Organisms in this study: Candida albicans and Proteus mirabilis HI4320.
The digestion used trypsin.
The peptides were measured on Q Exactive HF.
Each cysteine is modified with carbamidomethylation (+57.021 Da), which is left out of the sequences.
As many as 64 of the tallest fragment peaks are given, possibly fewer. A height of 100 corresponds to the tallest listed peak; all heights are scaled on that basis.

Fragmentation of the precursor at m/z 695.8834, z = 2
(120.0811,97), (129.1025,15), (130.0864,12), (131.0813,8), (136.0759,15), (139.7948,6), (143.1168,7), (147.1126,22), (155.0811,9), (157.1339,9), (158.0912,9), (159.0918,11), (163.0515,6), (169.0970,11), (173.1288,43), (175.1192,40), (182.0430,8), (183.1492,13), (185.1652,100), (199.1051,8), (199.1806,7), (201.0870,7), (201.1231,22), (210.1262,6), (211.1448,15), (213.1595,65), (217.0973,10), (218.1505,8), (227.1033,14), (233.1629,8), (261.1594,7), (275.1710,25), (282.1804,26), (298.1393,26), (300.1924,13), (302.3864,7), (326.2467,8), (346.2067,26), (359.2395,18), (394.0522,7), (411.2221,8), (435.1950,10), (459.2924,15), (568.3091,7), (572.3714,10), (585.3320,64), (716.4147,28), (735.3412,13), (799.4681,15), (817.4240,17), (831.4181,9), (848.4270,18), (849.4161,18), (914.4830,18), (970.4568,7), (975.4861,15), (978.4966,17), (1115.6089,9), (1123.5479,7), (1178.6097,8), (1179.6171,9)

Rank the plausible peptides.
- VLSLDM[+15.9949]GSLLAGAK (confidence 0.99)

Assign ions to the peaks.
mz,ion
129.10,y1-H2O
130.09,y1-NH3
147.11,y1
185.17,a2
201.12,y2-NH3
213.16,b2
218.15,y2
275.17,y3
282.18,b3-H2O
300.19,b3
346.21,y4
459.29,y5
572.37,y6
799.47,y9-CH4SO
978.50,y10
1178.61,y12
1179.62,y12 M+1
Probably mixed in: IPAEHQTALFSATMPEAIR, 3+, precursor 695.03. Ions: y1 175.12, b2 211.14, y3 359.24, b4 411.22, y5 585.33, y7 817.42, b8 848.43, y9 975.49